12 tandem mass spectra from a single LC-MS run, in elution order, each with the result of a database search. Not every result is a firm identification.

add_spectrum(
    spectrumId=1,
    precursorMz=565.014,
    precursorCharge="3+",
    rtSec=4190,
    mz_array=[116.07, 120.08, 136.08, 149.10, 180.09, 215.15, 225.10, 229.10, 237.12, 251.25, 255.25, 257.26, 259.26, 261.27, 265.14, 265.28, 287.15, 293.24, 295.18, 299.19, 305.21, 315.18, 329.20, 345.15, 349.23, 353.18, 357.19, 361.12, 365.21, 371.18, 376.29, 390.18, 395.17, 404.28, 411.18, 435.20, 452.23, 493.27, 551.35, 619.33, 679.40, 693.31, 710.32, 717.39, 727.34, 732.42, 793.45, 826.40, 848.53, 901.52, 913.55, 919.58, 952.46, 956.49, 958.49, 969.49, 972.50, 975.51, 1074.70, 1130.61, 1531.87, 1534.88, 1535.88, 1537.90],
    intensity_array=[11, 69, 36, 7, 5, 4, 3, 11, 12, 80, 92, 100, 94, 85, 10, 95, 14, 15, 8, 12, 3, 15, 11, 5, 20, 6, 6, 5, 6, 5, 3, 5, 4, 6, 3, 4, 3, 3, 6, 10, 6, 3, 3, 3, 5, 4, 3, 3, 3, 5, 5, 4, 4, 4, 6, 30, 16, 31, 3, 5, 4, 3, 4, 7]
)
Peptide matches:
- (tmtpro)-QADIIGK(tmtpro)PSR: probable, 90%
Modifications: a TMTpro tag on the N-terminus and a TMTpro tag on K7
Explained intensity: 2%
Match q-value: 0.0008
Measured neutral mass: 1692.020 Da
Ion assignments: intact tag (305.21) | b3 (619.33) | b4 (732.42) | y5 (848.53) | y7 (1074.70)

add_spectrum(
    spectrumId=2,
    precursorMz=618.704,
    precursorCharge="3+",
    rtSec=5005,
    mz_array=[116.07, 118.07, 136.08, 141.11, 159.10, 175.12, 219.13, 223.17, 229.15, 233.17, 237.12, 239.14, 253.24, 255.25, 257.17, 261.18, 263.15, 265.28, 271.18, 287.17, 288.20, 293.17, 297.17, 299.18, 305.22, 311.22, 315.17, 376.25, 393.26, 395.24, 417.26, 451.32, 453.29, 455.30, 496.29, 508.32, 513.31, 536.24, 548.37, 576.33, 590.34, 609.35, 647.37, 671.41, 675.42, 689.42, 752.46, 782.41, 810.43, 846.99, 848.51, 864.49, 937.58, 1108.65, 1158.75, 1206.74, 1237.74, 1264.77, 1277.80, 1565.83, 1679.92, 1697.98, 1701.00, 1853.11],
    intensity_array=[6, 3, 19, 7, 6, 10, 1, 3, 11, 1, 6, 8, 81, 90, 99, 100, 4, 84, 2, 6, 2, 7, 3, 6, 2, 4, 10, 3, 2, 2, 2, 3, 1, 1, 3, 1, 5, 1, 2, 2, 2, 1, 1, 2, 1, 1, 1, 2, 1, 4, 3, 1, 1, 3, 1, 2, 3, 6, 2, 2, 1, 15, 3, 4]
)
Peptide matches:
- (tmtpro)-AVDGYVK(tmtpro)PQIR: probable, 90%
Modifications: a TMTpro tag on the N-terminus and a TMTpro tag on K7
Explained intensity: 9%
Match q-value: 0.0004
Measured neutral mass: 1853.090 Da
Ion assignments: Y immonium (136.08) | y1 (175.12) | y2-NH3 (271.18) | y2 (288.20) | intact tag (305.22) | b1 (376.25) | y4-NH3 (496.29) | y4 (513.31) | b3 (590.34) | b4 (647.37) | b7++ (671.41) | b5 (810.43) | y8 (1264.77)

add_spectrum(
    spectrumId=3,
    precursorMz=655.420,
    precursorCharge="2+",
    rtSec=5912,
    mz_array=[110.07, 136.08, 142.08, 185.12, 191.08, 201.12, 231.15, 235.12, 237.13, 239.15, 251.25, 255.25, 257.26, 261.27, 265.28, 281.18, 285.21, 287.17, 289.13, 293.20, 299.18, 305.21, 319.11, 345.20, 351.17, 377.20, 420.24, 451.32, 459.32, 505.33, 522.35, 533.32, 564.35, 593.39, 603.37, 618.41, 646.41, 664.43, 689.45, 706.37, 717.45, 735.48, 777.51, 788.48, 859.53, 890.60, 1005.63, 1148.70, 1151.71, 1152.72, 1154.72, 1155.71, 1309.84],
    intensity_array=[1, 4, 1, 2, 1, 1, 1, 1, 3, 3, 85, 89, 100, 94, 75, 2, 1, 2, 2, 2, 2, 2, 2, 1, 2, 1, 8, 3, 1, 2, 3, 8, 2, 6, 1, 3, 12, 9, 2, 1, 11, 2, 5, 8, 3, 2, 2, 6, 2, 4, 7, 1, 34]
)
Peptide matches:
- (tmtpro)-DIIAAAK(tmtpro): likely, 70%
- (tmtpro)-DLLAAAK(tmtpro): unlikely, 20%
These differ only by I and L, which have the same mass.
Measured neutral mass: 1308.825 Da
Ion assignments (first sequence): intact tag (305.21) | b1 (420.24) | y1 (451.32) | a2 (505.33) | y2 (522.35) | b2 (533.32) | y3 (593.39) | a3 (618.41) | b3 (646.41) | y4 (664.43) | a4 (689.45) | b4 (717.45) | y5 (777.51) | b5 (788.48) | b6 (859.53) | y6 (890.60) | parent (1309.84)

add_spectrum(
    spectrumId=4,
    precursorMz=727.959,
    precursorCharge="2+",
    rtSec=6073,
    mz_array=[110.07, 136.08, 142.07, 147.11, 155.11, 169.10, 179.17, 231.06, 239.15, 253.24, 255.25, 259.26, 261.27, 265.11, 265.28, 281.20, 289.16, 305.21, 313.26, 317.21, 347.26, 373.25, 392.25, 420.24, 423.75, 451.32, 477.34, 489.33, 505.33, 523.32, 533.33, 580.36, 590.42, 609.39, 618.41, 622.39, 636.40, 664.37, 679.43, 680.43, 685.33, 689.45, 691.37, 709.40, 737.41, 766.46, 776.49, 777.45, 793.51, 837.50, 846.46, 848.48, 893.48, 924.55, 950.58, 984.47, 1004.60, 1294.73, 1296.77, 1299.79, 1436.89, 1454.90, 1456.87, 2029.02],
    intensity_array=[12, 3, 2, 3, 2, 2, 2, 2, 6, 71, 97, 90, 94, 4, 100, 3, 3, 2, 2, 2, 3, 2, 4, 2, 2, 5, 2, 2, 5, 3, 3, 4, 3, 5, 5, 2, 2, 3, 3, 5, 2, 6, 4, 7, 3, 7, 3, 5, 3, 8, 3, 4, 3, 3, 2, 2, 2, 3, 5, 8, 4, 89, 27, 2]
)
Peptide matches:
- (tmtpro)-SLIASVEK(tmtpro): probable, 90%
Modifications: a TMTpro tag on the N-terminus and a TMTpro tag on K8
Explained intensity: 19%
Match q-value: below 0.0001
Measured neutral mass: 1453.903 Da
Ion assignments: intact tag (305.21) | b1 (392.25) | y1 (451.32) | a2 (477.34) | b2 (505.33) | y2 (580.36) | a3 (590.42) | b3 (618.41) | y3 (679.43) | b4 (689.45) | y4 (766.46) | b5 (776.49) | y5 (837.50) | y6 (950.58) | b7 (1004.60) | parent (1454.90)
Probably co-isolated: (tmtpro)-DIMLATGK(tmtpro) [z=2] - b2 (533.33) | y3 (609.39) | b3 (664.37) | y4 (680.43) | b4 (777.45) | y5 (793.51) | b5 (848.48) | y6 (924.55)

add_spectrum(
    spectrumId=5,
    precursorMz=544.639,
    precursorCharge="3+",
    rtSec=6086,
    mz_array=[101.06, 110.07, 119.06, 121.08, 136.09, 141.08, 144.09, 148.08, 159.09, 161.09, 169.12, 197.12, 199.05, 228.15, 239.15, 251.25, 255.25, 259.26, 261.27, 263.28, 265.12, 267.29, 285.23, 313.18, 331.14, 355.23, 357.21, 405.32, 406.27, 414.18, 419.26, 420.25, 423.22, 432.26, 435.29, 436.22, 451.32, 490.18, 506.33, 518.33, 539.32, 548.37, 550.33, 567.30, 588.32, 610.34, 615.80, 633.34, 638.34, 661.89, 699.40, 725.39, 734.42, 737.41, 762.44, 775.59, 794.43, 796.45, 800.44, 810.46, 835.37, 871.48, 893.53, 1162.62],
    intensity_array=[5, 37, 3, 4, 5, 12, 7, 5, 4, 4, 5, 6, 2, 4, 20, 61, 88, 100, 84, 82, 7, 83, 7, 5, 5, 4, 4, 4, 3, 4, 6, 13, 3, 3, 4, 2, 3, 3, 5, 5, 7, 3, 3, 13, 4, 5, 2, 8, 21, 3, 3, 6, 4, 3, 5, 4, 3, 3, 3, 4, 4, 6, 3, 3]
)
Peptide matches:
- (tmtpro)-DFAVGIC(cam)NK(tmtpro): probable, 90%
Modifications: a TMTpro tag on the N-terminus, carbamidomethylation on C7 and a TMTpro tag on K9
Explained intensity: 7%
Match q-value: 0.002
Measured neutral mass: 1630.895 Da
Ion assignments: y1 (451.32) | a2 (539.32) | b2 (567.30) | a3 (610.34) | b3 (638.34) | y3 (725.39) | b4 (737.41) | b5 (794.43)

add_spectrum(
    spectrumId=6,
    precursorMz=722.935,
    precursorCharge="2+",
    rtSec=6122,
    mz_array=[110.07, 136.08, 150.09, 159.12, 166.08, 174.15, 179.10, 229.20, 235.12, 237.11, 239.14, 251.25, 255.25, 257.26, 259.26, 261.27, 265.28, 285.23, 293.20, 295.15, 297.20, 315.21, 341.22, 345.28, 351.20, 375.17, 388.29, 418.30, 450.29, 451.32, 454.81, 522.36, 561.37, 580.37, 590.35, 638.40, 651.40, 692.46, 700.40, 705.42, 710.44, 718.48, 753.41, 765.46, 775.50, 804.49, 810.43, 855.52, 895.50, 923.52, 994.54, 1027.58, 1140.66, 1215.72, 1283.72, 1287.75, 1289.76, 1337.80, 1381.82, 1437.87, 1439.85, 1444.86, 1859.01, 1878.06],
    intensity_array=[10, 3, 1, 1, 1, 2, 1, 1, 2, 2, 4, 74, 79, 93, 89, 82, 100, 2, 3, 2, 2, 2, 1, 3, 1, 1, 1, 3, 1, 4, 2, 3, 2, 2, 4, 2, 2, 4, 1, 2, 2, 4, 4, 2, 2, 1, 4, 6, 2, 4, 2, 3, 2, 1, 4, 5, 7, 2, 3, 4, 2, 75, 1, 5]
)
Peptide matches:
- (tmtpro)-LGDYGLAK(tmtpro): probable, 90%
Modifications: a TMTpro tag on the N-terminus and a TMTpro tag on K8
Explained intensity: 16%
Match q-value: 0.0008
Measured neutral mass: 1443.855 Da
Ion assignments: Y immonium (136.08) | b1 (418.30) | y1 (451.32) | y2 (522.36) | b3 (590.35) | y4 (692.46) | b4 (753.41) | b5 (810.43) | y5 (855.52) | b6 (923.52) | b7 (994.54) | y7 (1027.58) | parent (1444.86)

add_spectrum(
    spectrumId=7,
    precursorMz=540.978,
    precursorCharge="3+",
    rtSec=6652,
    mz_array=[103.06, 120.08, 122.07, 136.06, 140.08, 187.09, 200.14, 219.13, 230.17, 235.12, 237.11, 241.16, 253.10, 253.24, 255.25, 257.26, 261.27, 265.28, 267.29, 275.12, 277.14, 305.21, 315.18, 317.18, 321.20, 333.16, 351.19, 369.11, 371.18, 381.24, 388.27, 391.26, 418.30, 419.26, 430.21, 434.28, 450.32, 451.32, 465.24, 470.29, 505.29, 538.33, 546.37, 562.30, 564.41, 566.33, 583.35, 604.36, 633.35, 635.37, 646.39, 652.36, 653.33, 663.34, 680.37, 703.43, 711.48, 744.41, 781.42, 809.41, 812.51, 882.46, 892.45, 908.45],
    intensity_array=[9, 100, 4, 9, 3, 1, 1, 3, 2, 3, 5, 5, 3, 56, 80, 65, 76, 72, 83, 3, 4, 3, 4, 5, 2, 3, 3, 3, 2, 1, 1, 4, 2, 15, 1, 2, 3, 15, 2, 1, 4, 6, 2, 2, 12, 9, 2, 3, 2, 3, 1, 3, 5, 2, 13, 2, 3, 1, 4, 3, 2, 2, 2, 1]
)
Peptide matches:
- (tmtpro)-NFNETFLK(tmtpro): confident, 99%
Modifications: a TMTpro tag on the N-terminus and a TMTpro tag on K8
Explained intensity: 26%
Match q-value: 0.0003
Measured neutral mass: 1619.912 Da
Ion assignments: F immonium (120.08) | intact tag (305.21) | a1 (391.26) | b1 (419.26) | y1 (451.32) | a2 (538.33) | y2 (564.41) | b2 (566.33) | a3 (652.36) | b3-NH3 (663.34) | b3 (680.37) | y3 (711.48) | a4 (781.42) | b4 (809.41) | y4 (812.51) | b5-H2O (892.45)

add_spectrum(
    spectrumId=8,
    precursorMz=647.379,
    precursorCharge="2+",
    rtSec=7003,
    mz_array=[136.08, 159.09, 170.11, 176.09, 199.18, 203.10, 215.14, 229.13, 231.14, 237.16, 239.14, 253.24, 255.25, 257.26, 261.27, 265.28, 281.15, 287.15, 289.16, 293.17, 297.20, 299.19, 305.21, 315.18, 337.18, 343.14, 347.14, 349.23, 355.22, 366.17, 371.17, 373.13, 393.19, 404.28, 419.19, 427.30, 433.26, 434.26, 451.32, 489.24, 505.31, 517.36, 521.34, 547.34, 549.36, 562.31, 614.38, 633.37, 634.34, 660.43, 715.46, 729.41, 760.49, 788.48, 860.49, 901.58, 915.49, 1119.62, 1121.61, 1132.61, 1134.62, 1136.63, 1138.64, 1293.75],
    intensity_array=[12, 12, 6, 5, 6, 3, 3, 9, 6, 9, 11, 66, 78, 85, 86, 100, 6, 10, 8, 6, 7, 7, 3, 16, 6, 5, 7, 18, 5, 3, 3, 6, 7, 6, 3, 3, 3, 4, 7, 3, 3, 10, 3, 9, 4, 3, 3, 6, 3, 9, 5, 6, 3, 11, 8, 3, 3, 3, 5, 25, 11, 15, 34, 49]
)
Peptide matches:
- (tmtpro)-EILQIMSR: probable, 90%
Modifications: a TMTpro tag on the N-terminus
Explained intensity: 14%
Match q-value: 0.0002
Measured neutral mass: 1292.743 Da
Ion assignments: intact tag (305.21) | y3 (393.19) | b1 (434.26) | y4-NH3 (489.24) | b2 (547.34) | y5 (634.34) | b3 (660.43) | y6-H2O (729.41) | a4 (760.49) | b4 (788.48) | y7 (860.49) | b5 (901.58) | b7 (1119.62) | parent (1293.75)

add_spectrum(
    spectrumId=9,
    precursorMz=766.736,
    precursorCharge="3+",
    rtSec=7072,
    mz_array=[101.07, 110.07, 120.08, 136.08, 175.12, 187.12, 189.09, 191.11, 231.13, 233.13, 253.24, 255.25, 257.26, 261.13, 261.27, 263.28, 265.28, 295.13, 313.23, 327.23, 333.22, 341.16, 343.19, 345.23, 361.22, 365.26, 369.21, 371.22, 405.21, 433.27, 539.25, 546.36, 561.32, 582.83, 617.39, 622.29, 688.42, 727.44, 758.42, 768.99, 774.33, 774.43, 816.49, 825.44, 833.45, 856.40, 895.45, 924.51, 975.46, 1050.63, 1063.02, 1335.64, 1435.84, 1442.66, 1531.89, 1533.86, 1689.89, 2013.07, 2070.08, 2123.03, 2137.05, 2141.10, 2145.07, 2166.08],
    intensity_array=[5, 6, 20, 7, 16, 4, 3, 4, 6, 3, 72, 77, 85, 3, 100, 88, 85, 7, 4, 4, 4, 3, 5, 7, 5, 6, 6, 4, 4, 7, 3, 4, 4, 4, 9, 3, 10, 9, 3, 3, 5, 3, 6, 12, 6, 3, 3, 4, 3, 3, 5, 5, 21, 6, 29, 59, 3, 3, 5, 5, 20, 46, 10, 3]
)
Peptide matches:
- (tmtpro)-QLAAQFMNVSLSEEDRR: probable, 90%
Modifications: a TMTpro tag on the N-terminus
Explained intensity: 7%
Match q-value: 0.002
Measured neutral mass: 2297.186 Da
Ion assignments: Q immonium (101.07) | F immonium (120.08) | b1 (433.27) | b2 (546.36) | b3 (617.39) | b4 (688.42) | y6-NH3 (774.33) | b5 (816.49) | y11 (1335.64)

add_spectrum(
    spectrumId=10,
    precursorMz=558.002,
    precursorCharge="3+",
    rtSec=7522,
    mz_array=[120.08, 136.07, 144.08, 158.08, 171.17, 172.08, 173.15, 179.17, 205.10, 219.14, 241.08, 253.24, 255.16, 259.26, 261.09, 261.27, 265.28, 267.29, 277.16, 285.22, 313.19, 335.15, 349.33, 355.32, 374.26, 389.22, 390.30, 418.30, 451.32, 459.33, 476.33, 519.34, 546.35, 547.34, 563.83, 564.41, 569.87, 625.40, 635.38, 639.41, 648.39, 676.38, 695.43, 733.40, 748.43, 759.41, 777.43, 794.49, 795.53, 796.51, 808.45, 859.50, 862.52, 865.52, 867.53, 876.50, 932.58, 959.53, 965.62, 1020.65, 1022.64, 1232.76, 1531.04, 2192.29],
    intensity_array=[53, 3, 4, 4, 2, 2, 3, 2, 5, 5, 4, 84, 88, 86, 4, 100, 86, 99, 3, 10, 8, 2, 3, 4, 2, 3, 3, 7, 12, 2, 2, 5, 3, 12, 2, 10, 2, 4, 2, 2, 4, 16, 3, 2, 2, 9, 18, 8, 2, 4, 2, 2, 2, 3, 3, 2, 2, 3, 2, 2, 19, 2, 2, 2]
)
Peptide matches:
- (tmtpro)-LEETVTMLK(tmtpro): probable, 90%
Modifications: a TMTpro tag on the N-terminus and a TMTpro tag on K9
Explained intensity: 12%
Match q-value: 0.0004
Measured neutral mass: 1670.984 Da
Ion assignments: a1 (390.30) | b1 (418.30) | y1 (451.32) | a2 (519.34) | b2 (547.34) | y2 (564.41) | a3 (648.39) | b3 (676.38) | y3 (695.43) | b4-H2O (759.41) | b4 (777.43) | y4 (796.51) | b5 (876.50) | b6-H2O (959.53)

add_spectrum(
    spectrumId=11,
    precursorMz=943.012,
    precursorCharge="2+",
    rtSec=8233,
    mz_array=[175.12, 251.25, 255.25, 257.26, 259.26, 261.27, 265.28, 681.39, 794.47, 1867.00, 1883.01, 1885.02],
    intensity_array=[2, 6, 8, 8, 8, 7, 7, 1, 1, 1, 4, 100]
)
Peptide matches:
- (tmtpro)-YNVLGAETVLSQMR: possible, 60%
- other: possible, 40%
Measured neutral mass: 1884.009 Da
Ion assignments: y1 (175.12) | b3 (681.39) | b4 (794.47) | parent (1885.02)

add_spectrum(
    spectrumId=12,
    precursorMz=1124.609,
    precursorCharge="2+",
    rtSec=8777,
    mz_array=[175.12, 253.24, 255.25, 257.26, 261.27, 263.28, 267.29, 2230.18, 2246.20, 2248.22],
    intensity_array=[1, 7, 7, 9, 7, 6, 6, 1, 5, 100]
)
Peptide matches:
- (tmtpro)-TQDGTGPELILPASIEFR: possible, 60%
- other: possible, 40%
Measured neutral mass: 2247.203 Da
Ion assignments: y1 (175.12) | parent (2248.22)

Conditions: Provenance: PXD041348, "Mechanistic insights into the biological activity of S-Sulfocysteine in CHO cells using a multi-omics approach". The sample was prepared from Cricetulus griseus. The study examines how S-sulfocysteine, a cysteine derivative used in feeds, is taken up and metabolized by antibody-producing CHO-K1 GS cells during a fed-batch process. Cells fed cysteine or S-sulfocysteine were sampled over culture days for metabolomics and TMT-based proteomics. These runs are high-pH fractions of one TMT-multiplexed day-10 proteome sample. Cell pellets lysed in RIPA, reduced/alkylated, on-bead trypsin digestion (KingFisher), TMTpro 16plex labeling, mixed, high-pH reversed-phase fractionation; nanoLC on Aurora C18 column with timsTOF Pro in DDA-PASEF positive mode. Recorded for this sample: run type: fraction series; strain: CHO-K1 GS; material: cells; extract: tryptic peptides, high pH reversed-phase fraction; fraction: fraction 3. Peptides were produced with trypsin as the protease. Spectrometer: timsTOF Pro.